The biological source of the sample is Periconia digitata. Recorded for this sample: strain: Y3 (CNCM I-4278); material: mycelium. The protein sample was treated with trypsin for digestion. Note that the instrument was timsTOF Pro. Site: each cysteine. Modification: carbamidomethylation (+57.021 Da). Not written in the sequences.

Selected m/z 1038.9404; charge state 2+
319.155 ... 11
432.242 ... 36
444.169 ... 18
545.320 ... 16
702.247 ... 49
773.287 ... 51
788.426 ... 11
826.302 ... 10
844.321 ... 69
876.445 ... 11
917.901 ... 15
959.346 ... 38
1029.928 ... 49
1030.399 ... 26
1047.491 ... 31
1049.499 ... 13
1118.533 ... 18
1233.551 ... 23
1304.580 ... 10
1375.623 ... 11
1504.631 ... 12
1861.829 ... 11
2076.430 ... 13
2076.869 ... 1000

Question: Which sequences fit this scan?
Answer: DQAEEEAADAGDSQDLLGDK
Confidence: 99%

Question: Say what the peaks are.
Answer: y3 = 319.16 | y4 = 432.24 | b4 = 444.17 | y5 = 545.32 | b6 = 702.25 | b7 = 773.29 | y7 = 788.43 | b8-H2O = 826.30 | b8 = 844.32 | b9 = 959.35 | parent-H2O++ = 1029.93 | b10 = 1030.40 | y10 = 1047.49 | y11 = 1118.53 | y12 = 1233.55 | y13 = 1304.58 | y14 = 1375.62 | parent = 2076.87

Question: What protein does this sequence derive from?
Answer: V-type proton ATPase subunit D (PDIGIT_LOCUS5573, A0A9W4UDZ0), residues 233 to 252.

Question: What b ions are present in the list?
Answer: b4, b6, b7, b8, b9 and b10.